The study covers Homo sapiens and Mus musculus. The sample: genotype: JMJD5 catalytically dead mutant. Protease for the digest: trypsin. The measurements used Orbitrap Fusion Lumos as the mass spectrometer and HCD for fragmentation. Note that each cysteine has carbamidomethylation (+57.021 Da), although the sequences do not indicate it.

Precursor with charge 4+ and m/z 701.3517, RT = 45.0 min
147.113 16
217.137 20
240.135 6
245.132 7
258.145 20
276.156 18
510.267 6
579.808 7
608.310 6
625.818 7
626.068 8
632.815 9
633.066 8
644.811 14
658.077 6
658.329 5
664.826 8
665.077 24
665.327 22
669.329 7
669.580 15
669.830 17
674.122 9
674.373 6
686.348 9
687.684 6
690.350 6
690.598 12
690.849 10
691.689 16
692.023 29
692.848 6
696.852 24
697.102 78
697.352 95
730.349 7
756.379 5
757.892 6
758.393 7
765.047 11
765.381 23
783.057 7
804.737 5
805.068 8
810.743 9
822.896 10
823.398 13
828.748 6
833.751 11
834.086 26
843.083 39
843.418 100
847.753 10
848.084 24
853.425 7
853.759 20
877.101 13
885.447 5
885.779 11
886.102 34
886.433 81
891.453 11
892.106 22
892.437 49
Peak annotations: y1 +K (147.11); y2 +E (276.16); y4 +PH (510.27); y9^2 (579.81); y12^2 +VQE (757.89); y16^3 (691.69); y20^3 (853.43); b2 +ML (245.13); b6 (730.35); b10^2 (644.81); b13^2 +VQE (822.90); b16^3 +IFR (687.68); b18^3 +MT (765.05); b20^3 +PH (843.08); b21^3 +E (886.10); y2-18 (258.15); a2 (217.14); parent-18^4 (696.85); parent-17^4 (697.10); y16^3 M+1 (692.02); parent-17^4 M+1 (697.35); y12^2 M+1 (758.39); b18^3 M+1 (765.38); b13^2 M+1 (823.40); b20^3 M+1 (843.42); y20^3 M+1 (853.76); b21^3 M+1 (886.43)
Top hit: MLEQLDMRRDVQEIFRMTPHEK [0.90]
Formula: C119H196N36O36S3
Matched intensity: 63%
Bonds covered: 8 of 21
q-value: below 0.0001
Precursor neutral mass: 2801.378 Da